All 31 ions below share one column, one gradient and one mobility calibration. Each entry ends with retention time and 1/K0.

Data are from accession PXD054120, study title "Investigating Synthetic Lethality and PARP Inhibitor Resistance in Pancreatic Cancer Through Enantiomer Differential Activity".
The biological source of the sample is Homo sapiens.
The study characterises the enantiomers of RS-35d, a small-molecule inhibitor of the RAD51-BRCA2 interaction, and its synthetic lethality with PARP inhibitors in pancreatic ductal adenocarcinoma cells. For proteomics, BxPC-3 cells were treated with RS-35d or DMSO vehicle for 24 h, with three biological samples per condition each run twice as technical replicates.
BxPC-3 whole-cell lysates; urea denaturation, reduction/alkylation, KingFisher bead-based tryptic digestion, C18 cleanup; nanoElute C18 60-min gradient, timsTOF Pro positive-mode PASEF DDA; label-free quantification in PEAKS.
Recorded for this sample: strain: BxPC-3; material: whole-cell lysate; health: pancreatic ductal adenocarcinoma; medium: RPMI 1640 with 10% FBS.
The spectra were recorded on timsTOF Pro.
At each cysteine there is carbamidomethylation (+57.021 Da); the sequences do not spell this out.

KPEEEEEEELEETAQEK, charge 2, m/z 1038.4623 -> 1/K0 1.139, RT 24.5 min
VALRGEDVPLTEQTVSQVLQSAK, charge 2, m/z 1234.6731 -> 1/K0 1.303, RT 43.3 min
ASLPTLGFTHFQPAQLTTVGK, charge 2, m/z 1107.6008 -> 1/K0 1.286, RT 44.5 min
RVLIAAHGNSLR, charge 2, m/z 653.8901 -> 1/K0 0.947, RT 16.0 min
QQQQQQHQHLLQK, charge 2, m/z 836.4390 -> 1/K0 1.069, RT 7.5 min
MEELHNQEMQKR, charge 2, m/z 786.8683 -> 1/K0 1.047, RT 13.4 min
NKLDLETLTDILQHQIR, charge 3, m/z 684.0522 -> 1/K0 0.967, RT 48.4 min
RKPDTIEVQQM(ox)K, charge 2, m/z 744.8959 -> 1/K0 1.005, RT 12.4 min
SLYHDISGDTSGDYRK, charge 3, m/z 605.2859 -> 1/K0 0.879, RT 21.4 min
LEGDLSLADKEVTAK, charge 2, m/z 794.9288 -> 1/K0 1.050, RT 29.1 min
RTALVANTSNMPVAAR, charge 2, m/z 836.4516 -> 1/K0 1.091, RT 24.1 min
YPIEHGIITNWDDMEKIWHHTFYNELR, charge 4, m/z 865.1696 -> 1/K0 1.041, RT 48.2 min
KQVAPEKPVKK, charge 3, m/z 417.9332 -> 1/K0 0.779, RT 7.1 min
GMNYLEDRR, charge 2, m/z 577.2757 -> 1/K0 0.898, RT 18.8 min
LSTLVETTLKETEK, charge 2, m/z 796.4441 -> 1/K0 1.105, RT 31.1 min
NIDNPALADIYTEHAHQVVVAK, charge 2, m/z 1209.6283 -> 1/K0 1.314, RT 34.0 min
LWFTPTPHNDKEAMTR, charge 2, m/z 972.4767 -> 1/K0 1.160, RT 28.2 min
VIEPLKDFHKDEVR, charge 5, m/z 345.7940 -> 1/K0 0.706, RT 23.6 min
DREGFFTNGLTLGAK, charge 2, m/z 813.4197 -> 1/K0 1.062, RT 40.0 min
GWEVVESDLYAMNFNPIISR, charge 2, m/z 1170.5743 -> 1/K0 1.272, RT 57.4 min
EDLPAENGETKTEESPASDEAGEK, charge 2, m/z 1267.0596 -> 1/K0 1.227, RT 20.7 min
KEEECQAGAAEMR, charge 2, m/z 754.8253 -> 1/K0 0.976, RT 13.2 min
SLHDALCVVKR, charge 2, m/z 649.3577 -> 1/K0 0.985, RT 21.8 min
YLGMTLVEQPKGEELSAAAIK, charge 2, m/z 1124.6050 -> 1/K0 1.275, RT 39.2 min
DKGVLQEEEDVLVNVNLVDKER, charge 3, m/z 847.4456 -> 1/K0 1.090, RT 43.9 min
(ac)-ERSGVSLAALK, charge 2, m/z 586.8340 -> 1/K0 0.918, RT 29.0 min
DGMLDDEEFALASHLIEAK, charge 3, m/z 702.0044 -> 1/K0 0.997, RT 52.3 min
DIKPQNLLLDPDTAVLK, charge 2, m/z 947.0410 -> 1/K0 1.149, RT 44.8 min
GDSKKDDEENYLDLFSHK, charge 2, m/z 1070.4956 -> 1/K0 1.179, RT 31.6 min
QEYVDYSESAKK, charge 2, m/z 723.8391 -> 1/K0 0.996, RT 16.9 min
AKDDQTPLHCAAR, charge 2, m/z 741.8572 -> 1/K0 0.988, RT 12.6 min